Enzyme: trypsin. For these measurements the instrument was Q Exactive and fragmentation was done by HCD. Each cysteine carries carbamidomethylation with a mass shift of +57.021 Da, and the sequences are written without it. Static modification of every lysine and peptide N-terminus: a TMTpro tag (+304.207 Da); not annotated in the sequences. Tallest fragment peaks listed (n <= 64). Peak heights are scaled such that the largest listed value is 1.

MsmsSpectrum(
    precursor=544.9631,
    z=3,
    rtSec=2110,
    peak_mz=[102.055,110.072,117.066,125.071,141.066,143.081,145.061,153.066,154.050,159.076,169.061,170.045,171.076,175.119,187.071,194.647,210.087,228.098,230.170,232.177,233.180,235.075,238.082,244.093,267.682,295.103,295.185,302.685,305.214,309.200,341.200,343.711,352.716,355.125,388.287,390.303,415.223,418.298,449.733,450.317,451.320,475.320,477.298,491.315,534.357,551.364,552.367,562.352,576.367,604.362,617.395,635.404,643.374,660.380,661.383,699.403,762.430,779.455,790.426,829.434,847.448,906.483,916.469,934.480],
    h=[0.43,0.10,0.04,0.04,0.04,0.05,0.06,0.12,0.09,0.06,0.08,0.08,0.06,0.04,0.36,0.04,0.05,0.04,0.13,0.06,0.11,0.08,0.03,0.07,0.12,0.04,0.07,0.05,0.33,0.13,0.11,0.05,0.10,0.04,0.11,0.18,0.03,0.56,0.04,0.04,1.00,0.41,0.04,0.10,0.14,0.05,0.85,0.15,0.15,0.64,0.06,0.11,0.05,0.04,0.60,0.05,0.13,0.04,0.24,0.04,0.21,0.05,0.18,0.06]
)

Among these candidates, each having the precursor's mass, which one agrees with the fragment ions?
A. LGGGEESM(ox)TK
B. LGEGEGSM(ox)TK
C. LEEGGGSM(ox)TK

Result: B, LGEGEGSM(ox)TK.

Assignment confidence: very high
What each peak is:
ion	m/z
imm(E)	102.055
int. GS-CO	117.066
int. GS	145.061
int. GE-CO	159.076
int. GE-H2O	169.061
int. GE	187.071
int. SM(ox)	235.075
int. GEG	244.093
y2-H2O^2+	267.682
cleaved tag	305.214
y3-H2O^2+	341.200
a1	390.303
b1	418.298
y1	451.320
b2	475.320
y2-H2O	534.357
y2	552.367
a3	576.367
b3	604.362
y3-CH4SO	635.404
b4-H2O	643.374
b4	661.383
y3	699.403
a5	762.430
y5-CH4SO	779.455
b5	790.426
b6-H2O	829.434
b6	847.448
a7	906.483
b7-H2O	916.469
b7	934.480